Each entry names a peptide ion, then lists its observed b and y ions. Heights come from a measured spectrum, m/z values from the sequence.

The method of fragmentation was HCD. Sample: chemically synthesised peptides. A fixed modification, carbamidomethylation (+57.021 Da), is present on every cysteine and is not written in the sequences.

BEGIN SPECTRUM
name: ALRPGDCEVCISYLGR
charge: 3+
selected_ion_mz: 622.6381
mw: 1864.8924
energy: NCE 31
1) 175.119 175 y1
2) 185.128 20 b2
3) 232.140 136 y2
4) 298.164 16 y5^2
5) 345.224 125 y3
6) 434.721 91 y7^2
7) 484.255 23 y8^2
8) 499.740 4 b9^2
9) 508.288 288 y4
10) 595.320 999 y5
11) 708.404 609 y6
12) 770.361 14 b7
13) 841.393 9 y14^2
14) 868.435 889 y7
15) 967.503 110 y8
16) 998.472 3 b9
17) 1096.546 22 y9
END SPECTRUM

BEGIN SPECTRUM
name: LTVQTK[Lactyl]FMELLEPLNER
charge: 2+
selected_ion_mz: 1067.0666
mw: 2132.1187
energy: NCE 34
1) 175.119 143 y1
2) 215.139 127 b2
3) 304.162 44 y2
4) 314.207 25 b3
5) 418.204 68 y3
6) 442.266 39 b4
7) 531.289 28 y4
8) 543.314 33 b5
9) 628.341 999 y5
10) 743.430 16 b6
11) 757.384 346 y6
12) 870.468 306 y7
13) 890.498 12 b7
14) 983.552 291 y8
15) 1021.539 8 b8
16) 1112.595 283 y9
17) 1150.581 11 b9
18) 1243.635 379 y10
19) 1263.665 6 b10
20) 1390.703 556 y11
21) 1590.820 174 y12
22) 1691.867 198 y13
23) 1819.926 36 y14
END SPECTRUM

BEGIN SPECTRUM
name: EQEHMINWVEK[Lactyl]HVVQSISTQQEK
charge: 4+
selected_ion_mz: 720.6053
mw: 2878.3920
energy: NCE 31
1) 147.113 725 y1
2) 258.108 226 b2
3) 266.640 137 y4^2
4) 276.155 236 y2
5) 317.164 197 y5^2
6) 387.151 22 b3
7) 404.214 491 y3
8) 417.222 24 y7^2
9) 441.692 31 b7^2
10) 524.210 209 b4
11) 532.273 318 y4
12) 534.732 154 b8^2
13) 623.836 138 y11^2
14) 633.320 517 y5
15) 655.250 244 b5
16) 692.365 247 y12^2
17) 768.334 152 b6
18) 817.375 352 b12^2
19) 833.436 165 y7
20) 856.944 100 y14^2
21) 882.377 453 b7
22) 906.479 70 y15^2
23) 916.443 999 b14^2
24) 917.457 355 y22^3
25) 920.468 270 y8
26) 980.473 224 b15^2
27) 999.518 56 y16^2
28) 1023.989 228 b16^2
29) 1048.527 205 y9
30) 1056.540 109 y17^2
31) 1068.457 112 b8
32) 1147.595 57 y10
33) 1167.525 104 b9
34) 1238.600 26 b20^2
35) 1246.664 62 y11
36) 1296.568 192 b10
37) 1496.684 51 b11
END SPECTRUM

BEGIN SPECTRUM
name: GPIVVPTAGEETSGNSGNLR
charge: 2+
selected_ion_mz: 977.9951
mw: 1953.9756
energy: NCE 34
1) 155.081 98 b2
2) 175.119 129 y1
3) 268.166 216 b3
4) 288.203 19 y2
5) 367.234 248 b4
6) 466.302 71 b5
7) 646.297 17 y13^2
8) 717.364 20 y7
9) 745.348 92 y15^2
10) 905.444 65 y9
11) 1034.486 61 y10
12) 1163.529 31 y11
13) 1220.550 101 y12
14) 1291.587 78 y13
15) 1392.635 78 y14
16) 1489.688 999 y15
17) 1588.756 100 y16
18) 1687.825 31 y17
END SPECTRUM

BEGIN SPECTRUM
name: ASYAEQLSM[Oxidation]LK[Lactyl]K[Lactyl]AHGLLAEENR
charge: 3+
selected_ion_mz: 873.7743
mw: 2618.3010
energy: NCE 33
1) 159.076 92 b2
2) 175.119 736 y1
3) 289.162 310 y2
4) 322.140 407 b3
5) 393.177 229 b4
6) 418.204 207 y3
7) 519.770 156 y9^2
8) 522.219 76 b5
9) 547.247 182 y4
10) 555.289 44 y10^2
11) 618.284 350 y5
12) 650.278 39 b6
13) 655.347 236 y11^2
14) 731.368 330 y6
15) 755.405 280 y12^2
16) 763.362 42 b7
17) 811.947 213 y13^2
18) 844.452 220 y7
19) 885.464 114 y14^2
20) 901.474 963 y8
21) 928.980 337 y15^2
22) 985.522 197 y16^2
23) 1038.533 999 y9
24) 1049.552 63 y17^2
25) 1109.570 922 y10
26) 1114.073 74 y18^2
27) 1149.592 69 y19^2
28) 1309.686 616 y11
29) 1509.802 257 y12
30) 1622.886 91 y13
END SPECTRUM

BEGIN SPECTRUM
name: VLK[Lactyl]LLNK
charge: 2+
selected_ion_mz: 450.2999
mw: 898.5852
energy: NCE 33
1) 147.113 308 y1
2) 213.160 211 b2
3) 244.166 370 y4^2
4) 261.156 567 y2
5) 374.240 422 y3
6) 400.766 131 y6^2
7) 413.276 240 b3
8) 487.324 515 y4
9) 687.440 999 y5
10) 800.524 462 y6
END SPECTRUM

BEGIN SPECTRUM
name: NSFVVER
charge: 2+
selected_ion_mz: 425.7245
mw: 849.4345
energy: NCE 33
1) 175.119 870 y1
2) 202.082 83 b2
3) 304.162 117 y2
4) 349.151 66 b3
5) 403.230 844 y3
6) 502.298 999 y4
7) 649.367 632 y5
END SPECTRUM

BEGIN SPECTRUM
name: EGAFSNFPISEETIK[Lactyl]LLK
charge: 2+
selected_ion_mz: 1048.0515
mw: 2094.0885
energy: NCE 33
1) 147.113 101 y1
2) 187.071 191 b2
3) 258.108 340 b3
4) 260.197 126 y2
5) 373.281 143 y3
6) 405.177 60 b4
7) 492.209 40 b5
8) 573.397 532 y4
9) 606.252 51 b6
10) 671.895 49 y11^2
11) 686.481 134 y5
12) 745.429 12 y12^2
13) 753.320 54 b7
14) 787.529 150 y6
15) 850.373 9 b8
16) 916.571 130 y7
17) 963.457 6 b9
18) 1045.614 112 y8
19) 1132.646 372 y9
20) 1245.730 113 y10
21) 1342.783 999 y11
22) 1489.851 114 y12
23) 1603.894 51 y13
24) 1690.926 54 y14
END SPECTRUM

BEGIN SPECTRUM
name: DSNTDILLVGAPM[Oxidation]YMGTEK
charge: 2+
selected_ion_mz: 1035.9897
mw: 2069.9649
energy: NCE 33
1) 147.113 258 y1
2) 418.157 187 b4
3) 434.225 293 y4
4) 533.184 354 b5
5) 565.265 315 y5
6) 646.268 321 b6
7) 728.328 304 y6
8) 759.352 283 b7
9) 972.417 689 y8
10) 1043.454 199 y9
11) 1100.475 999 y10
12) 1199.543 364 y11
13) 1312.628 351 y12
14) 1425.712 227 y13
END SPECTRUM

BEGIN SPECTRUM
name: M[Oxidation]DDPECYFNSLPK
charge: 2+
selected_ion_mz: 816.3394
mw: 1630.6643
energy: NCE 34
1) 147.113 228 y1
2) 244.166 999 y2
3) 263.070 616 b2
4) 357.250 61 y3
5) 378.097 508 b3
6) 444.282 130 y4
7) 558.325 143 y5
8) 705.393 206 y6
9) 868.456 181 y7
END SPECTRUM

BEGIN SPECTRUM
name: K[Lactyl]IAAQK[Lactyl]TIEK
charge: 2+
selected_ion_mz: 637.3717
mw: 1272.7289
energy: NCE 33
1) 147.113 84 y1
2) 276.155 54 y2
3) 314.207 172 b2
4) 385.245 143 b3
5) 389.239 56 y3
6) 409.735 7 y6^2
7) 443.256 11 b7^2
8) 456.282 16 b4
9) 490.287 106 y4
10) 584.340 22 b5
11) 690.403 116 y5
12) 784.456 8 b6
13) 818.462 101 y6
14) 889.499 233 y7
15) 960.536 999 y8
16) 1073.620 142 y9
END SPECTRUM

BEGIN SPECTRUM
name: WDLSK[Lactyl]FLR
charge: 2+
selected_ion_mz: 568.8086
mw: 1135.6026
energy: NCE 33
1) 175.119 268 y1
2) 288.203 109 y2
3) 302.114 300 b2
4) 361.713 16 y5^2
5) 415.198 27 b3
6) 418.255 33 y6^2
7) 435.271 265 y3
8) 502.230 18 b4
9) 635.388 269 y4
10) 722.420 838 y5
11) 835.504 951 y6
12) 950.531 999 y7
END SPECTRUM